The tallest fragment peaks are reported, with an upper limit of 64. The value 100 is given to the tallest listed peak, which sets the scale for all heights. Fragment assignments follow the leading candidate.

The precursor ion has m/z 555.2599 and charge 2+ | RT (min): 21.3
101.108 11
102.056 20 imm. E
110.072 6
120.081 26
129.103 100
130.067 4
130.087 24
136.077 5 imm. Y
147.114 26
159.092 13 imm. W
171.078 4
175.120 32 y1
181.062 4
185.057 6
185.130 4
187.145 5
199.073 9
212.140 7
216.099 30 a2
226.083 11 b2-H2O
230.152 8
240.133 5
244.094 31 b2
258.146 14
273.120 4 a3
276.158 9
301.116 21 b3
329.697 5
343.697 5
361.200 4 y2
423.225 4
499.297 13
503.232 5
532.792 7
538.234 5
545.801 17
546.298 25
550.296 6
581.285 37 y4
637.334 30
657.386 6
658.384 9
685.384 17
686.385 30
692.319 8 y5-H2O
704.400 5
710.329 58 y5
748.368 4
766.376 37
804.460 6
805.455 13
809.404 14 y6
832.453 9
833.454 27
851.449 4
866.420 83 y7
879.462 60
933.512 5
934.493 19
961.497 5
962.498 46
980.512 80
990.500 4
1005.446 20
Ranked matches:
  NEGVEGYWR [99%]
Modified residues: none
Elemental formula: C49H68N14O16
Calculated mass: 1108.4938 Da
Error: +10.3 ppm
Bond coverage: 6 of 8
Protein match: RNA 2',3'-cyclic phosphodiesterase (DEACI_0345, A0A8S0X6E8)
Location: 26-34
Taxon: Acididesulfobacillus acetoxydans
Residues the ladder does not order: N1-E2, G6-Y7
Probably co-isolated: TRLQWFEK/2 at m/z 554.30, with y1 = 147.114; y2 = 276.158; y3 = 423.225; b5 = 685.384; b6 = 832.453; b7 = 961.497

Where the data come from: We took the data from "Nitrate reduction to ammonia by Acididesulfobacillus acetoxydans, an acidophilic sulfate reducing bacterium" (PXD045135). Sample from Acididesulfobacillus acetoxydans. Sample conditions: strain: DSM 29876; material: cells; medium: anoxic basal medium with glycerol and yeast extract; time: mid-exponential phase; treatment: nitrate as electron acceptor (20 mM nitrate). The proteins were cleaved with trypsin. Setup: Orbitrap Exploris 480, HCD.